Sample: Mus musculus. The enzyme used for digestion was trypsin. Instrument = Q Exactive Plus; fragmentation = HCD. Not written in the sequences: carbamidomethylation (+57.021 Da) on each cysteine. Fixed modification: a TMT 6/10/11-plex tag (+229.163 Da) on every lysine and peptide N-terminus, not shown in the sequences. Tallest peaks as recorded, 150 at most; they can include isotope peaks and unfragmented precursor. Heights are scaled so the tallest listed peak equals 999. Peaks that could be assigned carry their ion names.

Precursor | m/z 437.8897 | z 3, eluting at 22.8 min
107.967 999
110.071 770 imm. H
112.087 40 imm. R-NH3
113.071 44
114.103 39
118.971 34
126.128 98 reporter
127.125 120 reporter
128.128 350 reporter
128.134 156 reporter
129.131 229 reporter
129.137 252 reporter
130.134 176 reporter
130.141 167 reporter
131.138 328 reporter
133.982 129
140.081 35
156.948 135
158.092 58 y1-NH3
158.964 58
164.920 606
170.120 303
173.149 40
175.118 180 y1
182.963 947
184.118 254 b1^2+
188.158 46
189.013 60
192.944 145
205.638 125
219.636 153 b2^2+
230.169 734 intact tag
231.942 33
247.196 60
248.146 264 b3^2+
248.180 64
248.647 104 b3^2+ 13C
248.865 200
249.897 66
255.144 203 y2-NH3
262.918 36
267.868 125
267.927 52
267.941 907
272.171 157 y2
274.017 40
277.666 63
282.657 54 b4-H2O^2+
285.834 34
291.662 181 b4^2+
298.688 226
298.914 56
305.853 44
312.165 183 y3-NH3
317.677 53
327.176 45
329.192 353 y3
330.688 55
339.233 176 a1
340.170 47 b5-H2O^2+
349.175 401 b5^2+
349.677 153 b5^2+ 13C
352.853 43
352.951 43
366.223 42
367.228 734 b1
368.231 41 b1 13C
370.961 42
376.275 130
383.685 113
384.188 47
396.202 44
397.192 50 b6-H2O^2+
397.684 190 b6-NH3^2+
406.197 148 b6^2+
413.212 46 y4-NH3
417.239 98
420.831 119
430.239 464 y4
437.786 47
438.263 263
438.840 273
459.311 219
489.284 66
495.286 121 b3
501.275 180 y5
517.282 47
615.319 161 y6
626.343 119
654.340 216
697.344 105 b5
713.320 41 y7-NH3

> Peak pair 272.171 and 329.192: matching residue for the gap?
Observed 57.021, residue mass 57.021, matched to glycine (G).

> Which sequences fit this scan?
HAGSDNATGPR [very strong]

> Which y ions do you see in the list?
y1, y2, y3, y4, y5 and y6.

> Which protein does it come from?
Vacuolar ATPase assembly protein VMA12 (Vma12, Q5SYH2), residues 42 to 52.

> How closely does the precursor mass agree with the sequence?
theoretical_mz=437.8916; error=-4.4 ppm.

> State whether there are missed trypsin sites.
Missed sites: 0.